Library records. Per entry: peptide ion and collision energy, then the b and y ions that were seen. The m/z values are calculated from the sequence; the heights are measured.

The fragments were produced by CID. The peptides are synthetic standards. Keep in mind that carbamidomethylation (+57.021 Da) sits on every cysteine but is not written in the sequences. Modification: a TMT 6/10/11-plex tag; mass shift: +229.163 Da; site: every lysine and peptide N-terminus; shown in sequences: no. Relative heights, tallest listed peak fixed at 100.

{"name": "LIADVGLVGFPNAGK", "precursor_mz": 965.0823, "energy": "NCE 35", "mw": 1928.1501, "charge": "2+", "peaks": [[343.254,12,"b1+"],[376.276,4,"y1+"],[433.297,10,"y2+"],[456.338,16,"b2+"],[504.334,7,"y3+"],[527.375,11,"b3+"],[618.377,3,"y4+"],[642.402,91,"b4+"],[715.430,96,"y5+"],[741.471,36,"b5+"],[798.492,29,"b6+"],[862.498,19,"y6+"],[911.576,53,"b7+"],[919.520,100,"y7+"],[1010.645,71,"b8+"],[1018.588,38,"y8+"],[1067.666,27,"b9+"],[1131.672,10,"y9+"],[1188.694,49,"y10+"],[1214.735,43,"b10+"],[1287.762,46,"y11+"],[1402.789,15,"y12+"],[1425.830,2,"b12+"],[1473.826,18,"y13+"],[1496.867,5,"b13+"],[1553.889,2,"b14+"],[1586.910,11,"y14+"]]}

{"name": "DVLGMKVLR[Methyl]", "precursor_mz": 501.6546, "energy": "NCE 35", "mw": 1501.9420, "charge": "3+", "peaks": [[189.135,23,"y1+"],[302.219,3,"y2+"],[345.197,13,"b1+"],[379.776,4,"y4++"],[401.287,1,"y3+"],[444.266,6,"b2+"],[445.296,5,"y5++"],[473.807,7,"y6++"],[530.349,7,"y7++"],[551.838,47,"b6++"],[557.350,6,"b3+"],[579.883,40,"y8++"],[601.373,79,"b7++"],[614.371,6,"b4+"],[657.915,100,"b8++"],[745.412,2,"b5+"],[758.545,1,"y4+"],[1158.759,2,"y8+"]]}

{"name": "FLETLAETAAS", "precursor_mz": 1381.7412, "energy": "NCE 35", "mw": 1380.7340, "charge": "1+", "peaks": [[490.323,7,"b2+"],[619.365,25,"b3+"],[720.413,31,"b4+"],[833.497,50,"b5+"],[904.534,62,"b6+"],[1005.510,7,"y10+"],[1033.577,92,"b7+"],[1134.624,58,"b8+"],[1205.661,44,"b9+"],[1276.699,100,"b10+"]]}

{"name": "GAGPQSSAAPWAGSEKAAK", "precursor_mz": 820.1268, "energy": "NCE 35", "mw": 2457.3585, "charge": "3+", "peaks": [[259.679,3,"y3++"],[287.192,5,"b1+"],[358.229,14,"b2+"],[376.276,18,"y1+"],[415.250,27,"b3+"],[438.308,17,"y4++"],[447.313,13,"y2+"],[502.829,4,"y5++"],[518.350,17,"y3+"],[546.345,14,"y6++"],[574.856,25,"y7++"],[610.374,18,"y8++"],[640.362,22,"b5+"],[703.414,6,"y9++"],[727.394,10,"b6+"],[751.940,87,"y10++"],[787.459,52,"y11++"],[866.493,19,"y13++"],[875.608,13,"y4+"],[885.463,34,"b8+"],[910.009,30,"y14++"],[956.500,100,"b9+"],[971.015,22,"b16++"],[974.039,4,"y15++"],[1004.650,10,"y5+"],[1006.534,27,"b17++"],[1022.565,31,"y16++"],[1042.052,22,"b18++"],[1051.076,53,"y17++"],[1086.594,8,"y18++"],[1091.682,8,"y6+"],[1148.704,36,"y7+"],[1219.741,14,"y8+"],[1239.632,9,"b11+"],[1310.669,8,"b12+"],[1367.691,4,"b13+"],[1405.820,4,"y9+"],[1454.723,3,"b14+"],[1502.873,29,"y10+"],[1573.910,3,"y11+"],[1583.765,8,"b15+"],[1644.947,1,"y12+"],[1731.979,1,"y13+"]]}

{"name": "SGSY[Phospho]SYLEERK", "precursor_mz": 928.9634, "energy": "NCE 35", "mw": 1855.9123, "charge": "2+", "peaks": [[317.202,8,"b1+"],[374.224,8,"b2+"],[376.276,41,"y1+"],[461.256,6,"b3+"],[532.377,46,"y2+"],[533.808,12,"y6++"],[661.419,100,"y3+"],[698.839,1,"y8++"],[704.285,5,"b4+"],[741.329,15,"b10++"],[742.355,5,"y9++"],[770.866,21,"y10++"],[790.462,27,"y4+"],[791.317,15,"b5+"],[903.546,22,"y5+"],[954.381,17,"b6+"],[1066.609,15,"y6+"],[1067.465,33,"b7+"],[1153.641,14,"y7+"],[1196.507,71,"b8+"],[1325.550,32,"b9+"],[1396.671,3,"y8+"],[1481.651,19,"b10+"],[1483.703,5,"y9+"],[1540.725,10,"y10+"]]}

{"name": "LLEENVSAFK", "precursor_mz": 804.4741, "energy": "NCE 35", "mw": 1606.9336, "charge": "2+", "peaks": [[343.254,28,"b1+"],[376.276,29,"y1+"],[456.338,29,"b2+"],[523.344,26,"y2+"],[585.381,100,"b3+"],[594.381,28,"y3+"],[633.351,6,"y9++"],[681.413,65,"y4+"],[714.424,26,"b4+"],[780.482,19,"y5+"],[828.466,34,"b5+"],[894.525,24,"y6+"],[927.535,38,"b6+"],[1014.567,16,"b7+"],[1023.567,38,"y7+"],[1085.604,15,"b8+"],[1152.610,43,"y8+"],[1232.672,19,"b9+"],[1265.694,31,"y9+"]]}

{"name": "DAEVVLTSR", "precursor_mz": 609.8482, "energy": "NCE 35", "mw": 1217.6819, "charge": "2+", "peaks": [[175.119,5,"y1+"],[262.151,4,"y2+"],[345.197,43,"b1+"],[363.199,6,"y3+"],[416.234,13,"b2+"],[476.283,11,"y4+"],[545.277,60,"b3+"],[575.351,17,"y5+"],[644.345,67,"b4+"],[674.420,48,"y6+"],[743.414,100,"b5+"],[803.462,20,"y7+"],[856.498,65,"b6+"],[874.499,67,"y8+"],[957.545,18,"b7+"],[1044.578,10,"b8+"]]}

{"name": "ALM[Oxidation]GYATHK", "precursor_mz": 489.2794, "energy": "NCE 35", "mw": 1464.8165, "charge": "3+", "peaks": [[257.171,64,"y2++"],[307.695,45,"y3++"],[343.213,18,"y4++"],[376.276,100,"y1+"],[453.256,9,"y6++"],[513.335,64,"y2+"],[545.781,9,"b8++"],[614.382,36,"y3+"],[618.348,36,"b4+"],[685.419,18,"y4+"],[781.412,18,"b5+"],[852.449,27,"b6+"],[953.496,18,"b7+"]]}